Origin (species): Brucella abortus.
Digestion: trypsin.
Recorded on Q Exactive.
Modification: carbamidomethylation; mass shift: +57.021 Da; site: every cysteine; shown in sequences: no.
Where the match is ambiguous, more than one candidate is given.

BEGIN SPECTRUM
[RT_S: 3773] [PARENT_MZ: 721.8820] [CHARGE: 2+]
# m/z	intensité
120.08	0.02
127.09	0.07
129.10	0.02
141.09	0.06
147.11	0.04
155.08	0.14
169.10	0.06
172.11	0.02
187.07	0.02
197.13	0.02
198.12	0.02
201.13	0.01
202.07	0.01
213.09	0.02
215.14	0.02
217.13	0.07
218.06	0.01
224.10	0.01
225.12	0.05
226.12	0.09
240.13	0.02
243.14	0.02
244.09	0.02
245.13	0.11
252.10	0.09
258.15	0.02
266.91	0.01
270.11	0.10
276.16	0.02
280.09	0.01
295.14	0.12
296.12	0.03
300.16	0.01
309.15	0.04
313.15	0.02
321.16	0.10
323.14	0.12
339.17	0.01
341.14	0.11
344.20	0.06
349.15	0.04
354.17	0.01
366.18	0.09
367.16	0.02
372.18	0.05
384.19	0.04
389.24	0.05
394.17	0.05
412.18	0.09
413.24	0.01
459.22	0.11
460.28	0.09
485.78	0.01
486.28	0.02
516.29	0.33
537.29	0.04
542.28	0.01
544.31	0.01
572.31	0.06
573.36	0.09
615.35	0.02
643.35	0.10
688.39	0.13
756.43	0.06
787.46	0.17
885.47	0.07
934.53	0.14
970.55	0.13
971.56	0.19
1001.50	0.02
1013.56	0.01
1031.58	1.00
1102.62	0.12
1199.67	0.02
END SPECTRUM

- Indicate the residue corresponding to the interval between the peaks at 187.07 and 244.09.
  The gap comes to 57.02. The residue that fits is glycine (G), residue mass 57.02.

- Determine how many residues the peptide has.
  It contains 14 residues.

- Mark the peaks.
  1031.58 [y9], 516.29 [y9(2+)], 787.46 [y7], 155.08 [internal-GP], 934.53 [y8], 688.39 [y6], 323.14 [b4-H2O], 1102.62 [y10], 341.14 [b4], 459.22 [internal-PFVD], 245.13 [internal-PF], 643.35 [internal-PFVDLA], 270.11 [internal-DGP], 226.12 [internal-GPA], 573.36 [y5], 412.18 [b5], 460.28 [y4], 217.13 [internal-PF-CO], 127.09 [internal-GP-CO], 344.20 [internal-PFV], 169.10 [internal-PA], 572.31 [internal-PFVDL], 225.12 [internal-LE-H2O], 394.17 [b5-H2O], 389.24 [y3], 147.11 [y1], 384.19 [a5], 244.09 [b3], 313.15 [a4], 187.07 [b2], 276.16 [y2], 243.14 [internal-LE], 258.15 [y2-H2O], 129.10 [y1-H2O], 1199.67 [y11], 120.08 [imm(F)], 215.14 [internal-LE-CO], 1013.56 [y9-H2O], 300.16 [internal-DLA]

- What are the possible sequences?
  * ADGPAPFVDLALEK: 99%